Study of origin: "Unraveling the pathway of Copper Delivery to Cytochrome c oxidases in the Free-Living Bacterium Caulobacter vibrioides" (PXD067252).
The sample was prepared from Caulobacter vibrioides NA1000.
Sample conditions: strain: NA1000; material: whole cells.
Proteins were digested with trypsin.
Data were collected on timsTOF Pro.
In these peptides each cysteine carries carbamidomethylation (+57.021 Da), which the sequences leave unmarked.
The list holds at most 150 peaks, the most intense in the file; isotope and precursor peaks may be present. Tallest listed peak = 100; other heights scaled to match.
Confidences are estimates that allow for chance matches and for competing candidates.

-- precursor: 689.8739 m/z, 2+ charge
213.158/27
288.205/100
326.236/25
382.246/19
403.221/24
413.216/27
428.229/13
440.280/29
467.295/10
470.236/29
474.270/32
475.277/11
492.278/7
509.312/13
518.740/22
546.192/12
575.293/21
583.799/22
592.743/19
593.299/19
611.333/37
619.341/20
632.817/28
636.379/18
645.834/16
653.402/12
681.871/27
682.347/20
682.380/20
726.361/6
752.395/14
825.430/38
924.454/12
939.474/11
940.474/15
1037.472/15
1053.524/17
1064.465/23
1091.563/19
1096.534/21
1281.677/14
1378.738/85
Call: VLLNNVDHADLR (0.99)
Mods: none
Molecular formula: C59H99N19O19
Calculated mass: 1377.7365 Da
Precursor error: -2.3 ppm
Source protein: SapC family protein (CCNA_01052, A0A0H3C718)
Neutral mass: 1377.733 Da
Ions assigned: 288.205 [y2+], 825.430 [y7+], 611.333 [y5+], 474.270 [y4+], 440.280 [b4+], 470.236 [y8++], 213.158 [b2+], 413.216 [y7++], 518.740 [y9-NH3++], 583.799 [y10++], 575.293 [y10-NH3++], 1091.563 [b10+], 636.379 [b6-NH3+], 1053.524 [y9+], 653.402 [b6+], 939.474 [y8+], 475.277 [y4+ iso1], 726.361 [y6+]